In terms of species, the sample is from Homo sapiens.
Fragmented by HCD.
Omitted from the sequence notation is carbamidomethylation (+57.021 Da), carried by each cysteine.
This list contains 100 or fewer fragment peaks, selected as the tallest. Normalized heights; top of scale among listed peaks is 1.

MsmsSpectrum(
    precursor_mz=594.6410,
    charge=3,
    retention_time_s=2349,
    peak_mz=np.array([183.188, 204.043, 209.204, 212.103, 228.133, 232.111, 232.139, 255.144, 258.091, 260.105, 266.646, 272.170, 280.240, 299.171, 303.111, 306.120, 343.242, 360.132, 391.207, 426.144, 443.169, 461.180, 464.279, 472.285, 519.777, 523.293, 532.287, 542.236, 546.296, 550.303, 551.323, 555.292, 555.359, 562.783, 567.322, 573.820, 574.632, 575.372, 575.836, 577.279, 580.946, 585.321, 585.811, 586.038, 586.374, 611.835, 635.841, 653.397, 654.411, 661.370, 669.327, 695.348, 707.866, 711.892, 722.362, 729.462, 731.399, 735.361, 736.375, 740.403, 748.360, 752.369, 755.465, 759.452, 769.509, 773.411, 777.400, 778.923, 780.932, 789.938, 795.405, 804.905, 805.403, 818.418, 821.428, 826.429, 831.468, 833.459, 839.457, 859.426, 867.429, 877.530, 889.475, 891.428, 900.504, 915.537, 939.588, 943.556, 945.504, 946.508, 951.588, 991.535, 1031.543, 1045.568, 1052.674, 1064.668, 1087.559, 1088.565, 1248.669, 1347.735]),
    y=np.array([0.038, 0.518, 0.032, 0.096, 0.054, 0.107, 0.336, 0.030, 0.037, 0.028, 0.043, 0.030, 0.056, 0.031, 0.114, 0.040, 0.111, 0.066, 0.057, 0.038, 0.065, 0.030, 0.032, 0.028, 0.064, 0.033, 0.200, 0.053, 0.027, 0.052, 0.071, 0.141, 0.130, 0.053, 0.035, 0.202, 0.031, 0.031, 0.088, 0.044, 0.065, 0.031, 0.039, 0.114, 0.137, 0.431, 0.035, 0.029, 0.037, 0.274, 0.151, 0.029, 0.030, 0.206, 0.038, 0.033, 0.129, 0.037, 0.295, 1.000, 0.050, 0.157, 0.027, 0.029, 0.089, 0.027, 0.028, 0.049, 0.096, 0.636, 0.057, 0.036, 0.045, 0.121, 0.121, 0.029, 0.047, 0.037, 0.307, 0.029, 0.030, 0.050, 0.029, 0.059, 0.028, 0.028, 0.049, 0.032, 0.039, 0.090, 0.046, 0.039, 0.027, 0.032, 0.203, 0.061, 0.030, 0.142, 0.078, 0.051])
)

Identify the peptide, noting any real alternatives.
[Carbamyl]-CVGTVLASRPHTLDGR
Posterior probability: 99%
Next best: none

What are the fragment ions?
232.14: y2, 795.41: y7, 519.78: y9^2, 555.29: y10^2, 611.84: y11^2, 661.37: y12^2, 711.89: y13^2, 740.40: y14^2, 789.94: y15^2, 204.04: b1, 303.11: b2, 360.13: b3, 461.18: b4, 777.40: y7-H2O, 731.40: y14-H2O^2, 780.93: y15-H2O^2, 443.17: b4-H2O, 542.24: b5-H2O